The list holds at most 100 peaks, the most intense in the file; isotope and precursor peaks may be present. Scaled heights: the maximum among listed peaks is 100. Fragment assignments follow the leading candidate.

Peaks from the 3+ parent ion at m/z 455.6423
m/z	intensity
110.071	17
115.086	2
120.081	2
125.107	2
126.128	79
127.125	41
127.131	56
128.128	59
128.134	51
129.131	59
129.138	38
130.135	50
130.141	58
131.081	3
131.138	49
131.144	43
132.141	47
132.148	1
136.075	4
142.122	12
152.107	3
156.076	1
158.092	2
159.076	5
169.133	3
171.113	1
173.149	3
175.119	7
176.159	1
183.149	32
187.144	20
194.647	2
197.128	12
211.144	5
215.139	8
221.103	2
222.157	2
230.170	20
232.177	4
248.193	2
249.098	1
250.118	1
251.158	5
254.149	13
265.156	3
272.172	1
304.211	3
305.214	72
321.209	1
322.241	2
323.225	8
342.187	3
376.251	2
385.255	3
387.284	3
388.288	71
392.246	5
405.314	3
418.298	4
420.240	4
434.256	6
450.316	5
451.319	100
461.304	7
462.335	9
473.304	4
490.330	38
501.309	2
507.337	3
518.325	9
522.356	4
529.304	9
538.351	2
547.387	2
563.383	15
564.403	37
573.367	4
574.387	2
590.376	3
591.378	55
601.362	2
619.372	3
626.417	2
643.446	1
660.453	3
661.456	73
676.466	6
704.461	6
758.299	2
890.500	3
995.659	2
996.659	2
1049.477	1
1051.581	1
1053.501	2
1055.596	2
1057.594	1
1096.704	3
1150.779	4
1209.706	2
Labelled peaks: y1 at 451.319, y2 at 564.403, y3 at 661.456, y4++ at 547.387, y5 at 1150.779, y6++ at 626.417, b2 at 215.139, b4 at 704.461, y3-H2O at 643.446, b2-H2O at 197.128, b3-H2O at 254.149, a2 at 187.144, a4 at 676.466, int(TGK[TMTpro]-H2O) at 573.367, int(TGK[TMTpro]) at 591.378, intact tag at 305.214, tag reporter at 126.128, tag reporter at 127.125, tag reporter at 127.131, tag reporter at 128.128, tag reporter at 128.134, tag reporter at 129.131, tag reporter at 129.138, tag reporter at 130.135, tag reporter at 130.141, tag reporter at 131.138, tag reporter at 131.144, tag reporter at 132.141, tag reporter at 132.148
Proposed peptides:
  ITGK[TMTpro]PIK[TMTpro] 99%
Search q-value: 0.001
From protein: Pigment epithelium-derived factor (SERPINF1, Q95121)
Residues whose order the peaks leave open: none

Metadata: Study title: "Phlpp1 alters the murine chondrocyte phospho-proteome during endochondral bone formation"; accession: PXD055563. Derived from Mus musculus. Sample details: material: chondrocytes; extract: total protein (unenriched); fraction: 03. Peptides were produced with trypsin as the protease. MS used: Orbitrap Fusion Lumos.